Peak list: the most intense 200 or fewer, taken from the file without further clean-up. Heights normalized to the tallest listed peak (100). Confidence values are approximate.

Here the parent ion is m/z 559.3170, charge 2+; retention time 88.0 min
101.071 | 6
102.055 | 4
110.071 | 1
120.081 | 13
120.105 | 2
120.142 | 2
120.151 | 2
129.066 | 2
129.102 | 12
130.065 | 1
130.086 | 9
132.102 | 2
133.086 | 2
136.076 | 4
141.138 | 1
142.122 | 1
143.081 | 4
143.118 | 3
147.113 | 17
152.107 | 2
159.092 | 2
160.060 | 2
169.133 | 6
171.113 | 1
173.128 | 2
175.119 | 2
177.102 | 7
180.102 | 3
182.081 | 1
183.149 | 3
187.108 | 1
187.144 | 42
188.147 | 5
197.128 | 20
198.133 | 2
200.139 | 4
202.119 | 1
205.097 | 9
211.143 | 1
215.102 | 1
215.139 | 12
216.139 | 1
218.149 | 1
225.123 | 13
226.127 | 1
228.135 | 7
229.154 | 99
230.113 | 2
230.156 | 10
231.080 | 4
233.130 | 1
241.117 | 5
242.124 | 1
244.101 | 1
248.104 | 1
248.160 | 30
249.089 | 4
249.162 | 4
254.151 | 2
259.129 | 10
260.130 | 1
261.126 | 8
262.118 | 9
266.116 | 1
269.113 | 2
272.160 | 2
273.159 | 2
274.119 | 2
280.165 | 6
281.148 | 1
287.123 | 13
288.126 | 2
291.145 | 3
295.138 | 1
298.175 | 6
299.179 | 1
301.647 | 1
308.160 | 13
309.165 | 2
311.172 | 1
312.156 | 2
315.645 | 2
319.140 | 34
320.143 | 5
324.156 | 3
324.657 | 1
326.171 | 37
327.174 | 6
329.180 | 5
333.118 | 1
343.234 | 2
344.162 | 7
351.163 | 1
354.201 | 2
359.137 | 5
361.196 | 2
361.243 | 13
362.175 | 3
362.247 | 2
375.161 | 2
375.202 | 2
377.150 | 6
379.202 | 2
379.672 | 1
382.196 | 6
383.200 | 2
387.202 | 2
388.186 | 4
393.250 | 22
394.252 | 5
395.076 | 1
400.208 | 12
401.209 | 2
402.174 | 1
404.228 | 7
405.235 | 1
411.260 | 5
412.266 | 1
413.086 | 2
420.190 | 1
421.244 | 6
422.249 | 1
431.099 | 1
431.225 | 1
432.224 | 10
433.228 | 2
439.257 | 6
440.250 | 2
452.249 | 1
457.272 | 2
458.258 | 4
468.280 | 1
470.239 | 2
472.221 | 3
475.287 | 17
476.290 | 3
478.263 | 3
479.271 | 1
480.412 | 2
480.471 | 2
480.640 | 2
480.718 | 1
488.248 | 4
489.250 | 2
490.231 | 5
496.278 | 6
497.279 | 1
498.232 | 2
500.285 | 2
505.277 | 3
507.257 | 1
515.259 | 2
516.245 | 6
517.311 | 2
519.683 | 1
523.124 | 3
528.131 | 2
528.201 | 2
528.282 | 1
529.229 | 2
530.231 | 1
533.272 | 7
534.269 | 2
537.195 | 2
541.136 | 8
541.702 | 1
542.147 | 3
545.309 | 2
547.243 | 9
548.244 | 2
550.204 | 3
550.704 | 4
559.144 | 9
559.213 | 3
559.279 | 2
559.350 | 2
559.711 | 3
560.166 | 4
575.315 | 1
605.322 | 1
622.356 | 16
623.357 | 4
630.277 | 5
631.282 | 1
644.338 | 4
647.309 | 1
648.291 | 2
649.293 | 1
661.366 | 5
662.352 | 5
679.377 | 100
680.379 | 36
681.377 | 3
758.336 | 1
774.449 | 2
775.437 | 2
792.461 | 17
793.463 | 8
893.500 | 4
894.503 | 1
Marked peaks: 101.071: imm(Q), 120.081: imm(F), 129.102: y1-H2O, 130.086: y1-NH3, 143.118: internal LG-CO, 147.113: y1, 171.113: internal LG, 177.102: internal GF-CO, 187.144: internal LT-CO, 188.147: internal LT-CO M+1, 197.128: a2, 198.133: a2 M+1, 200.139: internal NL-CO, 205.097: internal GF, 215.139: internal LT, 225.123: b2, 226.127: b2 M+1, 228.135: internal NL, 248.160: y2, 249.162: y2 M+1, 254.151: internal TLG-H2O, 262.118: internal FN, 272.160: internal TLG, 298.175: a3, 299.179: a3 M+1, 308.160: b3-H2O, 309.165: b3-H2O M+1, 311.172: internal NLT-H2O, 319.140: internal GFN, 320.143: internal GFN M+1, 326.171: b3, 327.174: b3 M+1, 329.180: internal NLT, 343.234: y3-H2O, 361.243: y3, 362.247: y3 M+1, 375.202: internal FNL, 411.260: a4, 412.266: a4 M+1, 421.244: b4-H2O, 422.249: b4-H2O M+1, 432.224: internal LGFN, 433.228: internal LGFN M+1, 439.257: b4, 457.272: y4-H2O, 458.258: y4-NH3, 468.280: a5, 475.287: y4, 476.290: y4 M+1, 478.263: b5-H2O, 479.271: b5-H2O M+1, 496.278: b5, 497.279: b5 M+1, 622.356: y5, 623.357: y5 M+1, 661.366: y6-H2O, 662.352: y6-NH3, 679.377: y6, 680.379: y6 M+1, 681.377: y6 M+2, 774.449: y7-H2O, 775.437: y7-NH3, 792.461: y7, 793.463: y7 M+1, 893.500: y8, 894.503: y8 M+1
What it could be: {"[-17.0265]-QLTLGFNLTK": "high, 99%"}
Modified residues: cyclisation to pyroglutamate on the N-terminus
Elemental formula: C52H84N12O15
Calculated mass: 1116.6179 Da
Precursor error: +1.4 ppm
Share of listed intensity explained: 56%
Bond coverage: 8 of 9
Protein: RE22315p (anon-21Ca, Q8SXU0)
Order not fixed by the main ion series: Q1-L2

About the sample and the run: This one is from Drosophila melanogaster. Digestion: trypsin. Data were collected with HCD fragmentation on Q Exactive.